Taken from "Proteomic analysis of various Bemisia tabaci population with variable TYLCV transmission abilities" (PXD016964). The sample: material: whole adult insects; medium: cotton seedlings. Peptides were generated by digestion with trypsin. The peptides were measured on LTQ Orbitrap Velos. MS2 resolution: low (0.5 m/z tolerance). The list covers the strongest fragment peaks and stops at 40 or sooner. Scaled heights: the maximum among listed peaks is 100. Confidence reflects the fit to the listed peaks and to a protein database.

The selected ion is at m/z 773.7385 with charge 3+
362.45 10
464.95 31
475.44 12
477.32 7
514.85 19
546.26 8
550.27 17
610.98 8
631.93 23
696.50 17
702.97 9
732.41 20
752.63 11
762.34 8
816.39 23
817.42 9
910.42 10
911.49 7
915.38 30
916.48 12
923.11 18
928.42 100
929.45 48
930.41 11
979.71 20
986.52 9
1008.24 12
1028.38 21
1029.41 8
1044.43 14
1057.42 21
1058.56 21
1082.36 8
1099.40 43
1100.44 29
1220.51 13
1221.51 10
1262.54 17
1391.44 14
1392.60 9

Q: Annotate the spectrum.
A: 475.44: y5, 546.26: y6, 732.41: y7, 928.42: y9, 464.95: y9++, 1057.42: y10, 1220.51: y11, 610.98: y11++, 702.97: y13++, 752.63: y14++, 816.39: b7, 915.38: b8, 1028.38: b9, 514.85: b9++, 1099.40: b10, 550.27: b10++, 1262.54: b11, 631.93: b11++, 1391.44: b12, 696.50: b12++, 923.11: b16++, 979.71: b17++, 1008.24: b18++, 910.42: y9-H2O, 986.52: y18-H2O++, 1082.36: b10-NH3, 817.42: b7 iso1, 916.48: b8 iso1, 929.45: y9 iso1, 1029.41: b9 iso1, 1100.44: b10 iso1, 1221.51: y11 iso1, 1392.60: b12 iso1

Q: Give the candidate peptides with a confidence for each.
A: ITDWSNVVLAYEPVWAIGTGK
How sure: 0.99

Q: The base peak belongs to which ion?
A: What appears at m/z 928.42 is y9, namely the last 9 residues (PVWAIGTGK), charge 1+.

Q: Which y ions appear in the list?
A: y5, y6, y7, y9, y10, y11, y13 and y14.

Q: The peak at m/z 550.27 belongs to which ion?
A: The m/z 550.27 peak is b10++, meaning the first 10 residues (ITDWSNVVLA), charge 2+.